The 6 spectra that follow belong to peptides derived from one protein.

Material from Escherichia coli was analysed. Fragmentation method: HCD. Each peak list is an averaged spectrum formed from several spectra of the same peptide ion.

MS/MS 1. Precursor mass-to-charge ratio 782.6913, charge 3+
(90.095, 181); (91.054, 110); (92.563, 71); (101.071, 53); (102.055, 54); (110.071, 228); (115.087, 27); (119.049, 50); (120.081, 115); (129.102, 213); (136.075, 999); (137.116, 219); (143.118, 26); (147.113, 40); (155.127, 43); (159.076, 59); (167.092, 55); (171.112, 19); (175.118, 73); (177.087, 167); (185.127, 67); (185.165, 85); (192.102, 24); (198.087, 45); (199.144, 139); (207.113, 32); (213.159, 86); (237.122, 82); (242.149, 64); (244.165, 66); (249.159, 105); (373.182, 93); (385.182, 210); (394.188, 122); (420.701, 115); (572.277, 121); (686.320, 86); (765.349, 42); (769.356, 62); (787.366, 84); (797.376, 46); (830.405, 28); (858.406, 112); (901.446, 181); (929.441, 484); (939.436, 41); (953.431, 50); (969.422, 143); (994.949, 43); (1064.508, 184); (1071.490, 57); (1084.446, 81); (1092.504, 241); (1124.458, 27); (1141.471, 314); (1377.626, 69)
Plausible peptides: {"RTDAQNTAAYIGN[Deamidated]GDRAETYTG": "99%"}
Matched peaks:
101.071  imm. Q
102.055  imm. E
136.075  imm. Y
143.118  internal IG-CO
159.076  y2-H2O
171.112  internal IG
177.087  y2
373.182  b3
385.182  b7-H2O++
394.188  b7++
420.701  b8-H2O++
572.277  b5
686.320  b6
769.356  b7-H2O
787.366  b7
797.376  y7
830.405  a8
858.406  b8
901.446  a9
929.441  b9
953.431  b18++
969.422  y9
994.949  b19-H2O++
1064.508  a10
1084.446  y10
1092.504  b10
1141.471  y11
1377.626  b13

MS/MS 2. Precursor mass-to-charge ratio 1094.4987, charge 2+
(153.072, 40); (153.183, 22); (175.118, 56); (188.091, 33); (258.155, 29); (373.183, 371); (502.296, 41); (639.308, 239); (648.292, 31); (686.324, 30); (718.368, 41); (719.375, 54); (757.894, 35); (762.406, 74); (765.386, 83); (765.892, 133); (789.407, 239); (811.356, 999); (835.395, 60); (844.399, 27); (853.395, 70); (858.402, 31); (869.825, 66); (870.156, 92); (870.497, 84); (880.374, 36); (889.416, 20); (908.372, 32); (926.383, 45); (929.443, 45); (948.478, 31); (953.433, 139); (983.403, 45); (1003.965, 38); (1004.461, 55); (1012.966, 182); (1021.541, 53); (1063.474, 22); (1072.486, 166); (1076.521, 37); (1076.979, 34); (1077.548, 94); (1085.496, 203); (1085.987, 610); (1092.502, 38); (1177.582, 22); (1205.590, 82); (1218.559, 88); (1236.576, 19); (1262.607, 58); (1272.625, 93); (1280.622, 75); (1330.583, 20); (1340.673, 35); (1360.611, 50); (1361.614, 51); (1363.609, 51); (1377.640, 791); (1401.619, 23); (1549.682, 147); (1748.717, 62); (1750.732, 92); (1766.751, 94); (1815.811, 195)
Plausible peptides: {"RTDAQNTAAYIGN[Deamidated]GDRAETY": "99%"}
Matched peaks:
258.155  b2
373.183  b3
639.308  y5
686.324  b6
811.356  y7
844.399  b16-H2O++
853.395  b16++
858.402  b8
908.372  y8-H2O
926.383  y8
929.443  b9
953.433  b18++
983.403  y9
1003.965  b19++
1004.461  b19++ isotope
1085.496  precursor-H2O++
1085.987  precursor-NH3++
1092.502  b10
1177.582  a11
1205.590  b11
1262.607  b12
1330.583  y12
1360.611  b13-NH3
1361.614  b13-NH3 isotope
1377.640  b13
1401.619  y13
1549.682  b15
1815.811  y17

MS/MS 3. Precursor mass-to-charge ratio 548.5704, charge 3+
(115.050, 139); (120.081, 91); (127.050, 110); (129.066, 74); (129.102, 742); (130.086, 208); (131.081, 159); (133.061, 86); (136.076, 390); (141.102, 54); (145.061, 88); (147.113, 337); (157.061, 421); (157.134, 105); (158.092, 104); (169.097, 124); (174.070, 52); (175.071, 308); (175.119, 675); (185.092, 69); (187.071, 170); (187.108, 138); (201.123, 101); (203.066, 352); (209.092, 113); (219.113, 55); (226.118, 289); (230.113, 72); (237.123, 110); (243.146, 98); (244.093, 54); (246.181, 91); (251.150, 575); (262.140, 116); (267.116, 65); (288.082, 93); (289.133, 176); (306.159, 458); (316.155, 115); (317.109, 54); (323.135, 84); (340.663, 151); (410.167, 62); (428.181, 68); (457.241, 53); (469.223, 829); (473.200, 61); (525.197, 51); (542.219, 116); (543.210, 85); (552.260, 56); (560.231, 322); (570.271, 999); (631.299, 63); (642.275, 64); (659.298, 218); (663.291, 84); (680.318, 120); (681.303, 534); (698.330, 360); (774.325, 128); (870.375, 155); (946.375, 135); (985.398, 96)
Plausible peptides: {"SDNKDVDGDQTYMR": "99%"}
Matched peaks:
136.076  imm. Y
158.092  y1-NH3
175.071  a2
175.119  y1
203.066  b2
230.113  internal QT
243.146  internal NK
244.093  internal DQ
288.082  internal DGD
289.133  y2-NH3
306.159  y2
317.109  b3
340.663  y5-H2O++
428.181  b4-NH3
457.241  internal NKDV
469.223  y3
473.200  internal DNKD
542.219  b5-H2O
543.210  b5-NH3
552.260  y4-H2O
560.231  b5
570.271  y4
631.299  a6
642.275  b6-NH3
659.298  b6
680.318  y5-H2O
681.303  y5-NH3
698.330  y5
774.325  b7
870.375  y7
946.375  b9
985.398  y8

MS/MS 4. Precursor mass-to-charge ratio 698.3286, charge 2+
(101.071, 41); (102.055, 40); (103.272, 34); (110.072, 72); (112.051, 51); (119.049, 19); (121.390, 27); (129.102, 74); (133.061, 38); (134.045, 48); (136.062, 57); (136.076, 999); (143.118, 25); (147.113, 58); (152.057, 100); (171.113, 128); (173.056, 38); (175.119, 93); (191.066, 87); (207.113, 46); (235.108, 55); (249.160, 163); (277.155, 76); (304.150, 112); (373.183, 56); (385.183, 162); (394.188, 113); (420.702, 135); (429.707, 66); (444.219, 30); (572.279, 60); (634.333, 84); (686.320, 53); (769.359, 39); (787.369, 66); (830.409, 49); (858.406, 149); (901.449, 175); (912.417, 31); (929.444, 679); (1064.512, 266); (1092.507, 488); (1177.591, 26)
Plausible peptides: {"RTDAQNTAAYIGN[Deamidated]": "99%"}
Matched peaks:
101.071  imm. Q
134.045  y1
136.076  imm. Y
143.118  internal IG-CO
171.113  internal IG
173.056  y2-H2O
191.066  y2
207.113  internal AY-CO
235.108  internal AY
249.160  internal YI-CO
277.155  internal YI
304.150  y3
373.183  b3
385.183  b7-H2O++
394.188  b7++
420.702  b8-H2O++
429.707  b8++
444.219  b4
572.279  b5
686.320  b6
769.359  b7-H2O
787.369  b7
830.409  a8
858.406  b8
901.449  a9
912.417  b9-NH3
929.444  b9
1064.512  a10
1092.507  b10

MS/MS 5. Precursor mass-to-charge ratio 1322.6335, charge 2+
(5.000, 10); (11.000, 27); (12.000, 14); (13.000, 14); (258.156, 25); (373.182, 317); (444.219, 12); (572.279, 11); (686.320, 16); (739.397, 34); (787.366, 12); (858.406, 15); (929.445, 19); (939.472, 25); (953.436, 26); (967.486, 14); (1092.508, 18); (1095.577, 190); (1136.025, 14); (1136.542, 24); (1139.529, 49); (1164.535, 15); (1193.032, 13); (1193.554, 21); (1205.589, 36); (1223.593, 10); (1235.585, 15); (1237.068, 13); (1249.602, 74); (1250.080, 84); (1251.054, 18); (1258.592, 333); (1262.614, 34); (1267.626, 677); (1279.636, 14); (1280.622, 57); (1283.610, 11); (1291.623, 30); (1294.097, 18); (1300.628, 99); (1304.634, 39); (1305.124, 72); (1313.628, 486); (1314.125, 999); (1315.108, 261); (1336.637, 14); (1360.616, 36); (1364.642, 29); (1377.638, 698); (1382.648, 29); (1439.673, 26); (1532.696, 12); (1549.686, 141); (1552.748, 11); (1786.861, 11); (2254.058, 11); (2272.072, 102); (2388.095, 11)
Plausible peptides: {"RTDAQNTAAYIGN[Deamidated]GDRAETYTGGLK": "99%"}
Matched peaks:
258.156  b2
373.182  b3
444.219  b4
572.279  b5
686.320  b6
739.397  y7
787.366  b7
858.406  b8
929.445  b9
939.472  y9
953.436  b18++
1092.508  b10
1095.577  y10
1136.025  b21++
1136.542  y22++
1164.535  b22++
1193.032  b23++
1193.554  b23++ isotope
1205.589  b11
1235.585  y24-H2O++
1262.614  b12
1267.626  y12
1313.628  precursor-H2O++
1314.125  precursor-NH3++
1360.616  b13-NH3
1364.642  y13-H2O
1377.638  b13
1382.648  y13
1439.673  y14
1549.686  b15
1552.748  y15
1786.861  y17
2272.072  y22

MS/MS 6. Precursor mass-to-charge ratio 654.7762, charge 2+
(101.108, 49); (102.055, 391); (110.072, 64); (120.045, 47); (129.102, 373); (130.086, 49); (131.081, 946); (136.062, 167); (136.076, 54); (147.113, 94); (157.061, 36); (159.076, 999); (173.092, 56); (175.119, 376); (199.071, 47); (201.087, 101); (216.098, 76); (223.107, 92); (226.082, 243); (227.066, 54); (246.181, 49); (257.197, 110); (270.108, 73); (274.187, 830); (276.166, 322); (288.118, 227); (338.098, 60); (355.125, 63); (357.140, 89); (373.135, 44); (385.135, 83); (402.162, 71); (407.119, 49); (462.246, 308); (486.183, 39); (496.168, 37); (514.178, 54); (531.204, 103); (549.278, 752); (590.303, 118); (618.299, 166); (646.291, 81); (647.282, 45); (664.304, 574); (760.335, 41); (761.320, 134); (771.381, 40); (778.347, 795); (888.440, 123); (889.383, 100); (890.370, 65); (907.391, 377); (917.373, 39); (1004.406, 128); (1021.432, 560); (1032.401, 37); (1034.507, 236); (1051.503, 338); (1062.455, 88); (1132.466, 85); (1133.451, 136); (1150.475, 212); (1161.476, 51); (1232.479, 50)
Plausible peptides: {"SAENENN[Deamidated]SWTR": "99%"}
Matched peaks:
102.055  imm. E
131.081  a2
159.076  b2
173.092  internal AE-CO
175.119  y1
201.087  internal AE
270.108  b3-H2O
276.166  y2
288.118  b3
355.125  internal ENE-H2O
373.135  internal ENE
385.135  b4-NH3
402.162  b4
462.246  y3
514.178  b5-NH3
531.204  b5
549.278  y4
646.291  y5-H2O
647.282  y5-NH3
664.304  y5
760.335  y6-H2O
761.320  y6-NH3
778.347  y6
889.383  y7-H2O
890.370  y7-NH3
907.391  y7
1004.406  y8-NH3
1021.432  y8
1132.466  y9-H2O
1133.451  y9-NH3
1150.475  y9

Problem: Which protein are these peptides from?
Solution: Outer membrane porin C (ompC, P06996).

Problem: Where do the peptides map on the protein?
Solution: SDNKDVDGDQTYMR (45-58), SAENENNSWTR (85-95), RTDAQNTAAYIGN (223-235), RTDAQNTAAYIGNGDRAETY (223-242), RTDAQNTAAYIGNGDRAETYTG (223-244), RTDAQNTAAYIGNGDRAETYTGGLK (223-247).

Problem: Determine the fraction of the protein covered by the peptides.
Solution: Covered: 50 of 367 residues = 14%.